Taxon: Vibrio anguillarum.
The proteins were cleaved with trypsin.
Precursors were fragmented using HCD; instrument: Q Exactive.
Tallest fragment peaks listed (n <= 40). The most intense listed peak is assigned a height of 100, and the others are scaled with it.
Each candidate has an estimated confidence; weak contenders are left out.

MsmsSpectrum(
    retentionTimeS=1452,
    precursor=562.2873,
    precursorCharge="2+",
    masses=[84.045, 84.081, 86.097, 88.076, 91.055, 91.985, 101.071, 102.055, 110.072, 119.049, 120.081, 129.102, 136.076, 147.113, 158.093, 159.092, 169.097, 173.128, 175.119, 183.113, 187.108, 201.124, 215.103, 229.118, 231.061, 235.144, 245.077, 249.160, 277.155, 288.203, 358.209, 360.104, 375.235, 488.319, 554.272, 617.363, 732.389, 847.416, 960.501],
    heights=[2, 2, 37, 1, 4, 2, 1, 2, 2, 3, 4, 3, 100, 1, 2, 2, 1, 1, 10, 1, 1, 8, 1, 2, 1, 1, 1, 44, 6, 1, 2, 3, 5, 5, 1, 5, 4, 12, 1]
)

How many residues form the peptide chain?
9 amino acid residues.

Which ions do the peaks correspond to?
84.045 imm(E-18) | 86.097 imm(L/I) | 102.055 imm(E) | 136.076 imm(Y) | 158.093 y1-17 | 173.128 internal-IS-28 | 175.119 y1 | 183.113 internal-IS-18 | 201.124 internal-IS | 229.118 internal-LD | 231.061 internal-DD | 245.077 internal-DE | 249.160 a2 | 277.155 b2 | 288.203 y2 | 358.209 y3-17 | 360.104 internal-DDE | 375.235 y3 | 488.319 y4 | 617.363 y5 | 732.389 y6 | 847.416 y7 | 960.501 y8

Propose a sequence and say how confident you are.
YLDDEISLR - almost certain

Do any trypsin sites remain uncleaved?
The peptide contains none.

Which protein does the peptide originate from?
DegT/DnrJ/EryC1/StrS family aminotransferase (PL14_07270, A0ABD4QTQ0), residues 252 to 260; it is shared, with other genes numbering 2.

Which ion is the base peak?
m/z 136.076 represents imm(Y), namely the immonium ion of tyrosine.

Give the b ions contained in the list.
b2.